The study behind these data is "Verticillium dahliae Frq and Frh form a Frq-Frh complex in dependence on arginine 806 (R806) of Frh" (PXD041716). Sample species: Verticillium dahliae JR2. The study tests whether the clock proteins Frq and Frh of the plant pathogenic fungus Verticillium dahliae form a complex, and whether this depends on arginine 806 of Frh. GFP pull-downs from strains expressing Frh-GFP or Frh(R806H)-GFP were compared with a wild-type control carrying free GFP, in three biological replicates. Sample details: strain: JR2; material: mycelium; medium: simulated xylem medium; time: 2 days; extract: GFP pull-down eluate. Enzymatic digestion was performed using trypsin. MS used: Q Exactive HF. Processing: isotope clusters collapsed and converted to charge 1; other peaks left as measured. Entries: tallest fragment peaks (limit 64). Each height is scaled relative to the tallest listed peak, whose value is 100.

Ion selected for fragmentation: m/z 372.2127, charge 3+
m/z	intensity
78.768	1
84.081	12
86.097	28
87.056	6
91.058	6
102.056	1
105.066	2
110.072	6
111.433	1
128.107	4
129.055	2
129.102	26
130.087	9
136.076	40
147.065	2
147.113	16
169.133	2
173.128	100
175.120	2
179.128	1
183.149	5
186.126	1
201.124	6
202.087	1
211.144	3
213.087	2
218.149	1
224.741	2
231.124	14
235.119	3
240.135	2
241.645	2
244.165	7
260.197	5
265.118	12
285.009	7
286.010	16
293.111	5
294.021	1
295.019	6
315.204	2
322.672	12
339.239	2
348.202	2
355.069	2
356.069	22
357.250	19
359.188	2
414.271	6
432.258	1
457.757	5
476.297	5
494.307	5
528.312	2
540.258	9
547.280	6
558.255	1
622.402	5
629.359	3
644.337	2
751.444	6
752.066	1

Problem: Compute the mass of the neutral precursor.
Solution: First m/z − 1.00728, then × 3: 1113.616 Da.

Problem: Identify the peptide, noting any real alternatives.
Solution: SIYEKHPLK (99%)

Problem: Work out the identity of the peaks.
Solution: y1 (147.113), y2 (260.197), y3 (357.250), y3^2 (179.128), y4 (494.307), y5 (622.402), y6 (751.444), y7^2 (457.757), b2 (201.124), y1-18 (129.102), y1-17 (130.087), y3-18 (339.239), y4-18 (476.297), a2 (173.128), int PL-28 (183.149), int PL (211.144), int HP (235.119), int YE-28 (265.118), int YE (293.111), int HPL (348.202), imm. K-17 (84.081), imm. L/I (86.097), imm. E (102.056), imm. H (110.072), imm. Y (136.076)

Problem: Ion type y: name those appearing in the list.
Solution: y1, y2, y3, y4, y5, y6 and y7.

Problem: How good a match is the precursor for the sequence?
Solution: Theoretical m/z 372.2134; mass error -1.8 ppm.

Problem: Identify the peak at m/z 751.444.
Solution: m/z 751.444 represents y6, namely the last 6 residues (EKHPLK), charge 1+.

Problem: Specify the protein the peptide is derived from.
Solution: Large ribosomal subunit protein eL20 domain-containing protein (VDGE_01079, A0A444SA38), residues 104 to 112 (not unique: other genes encoding it, 1).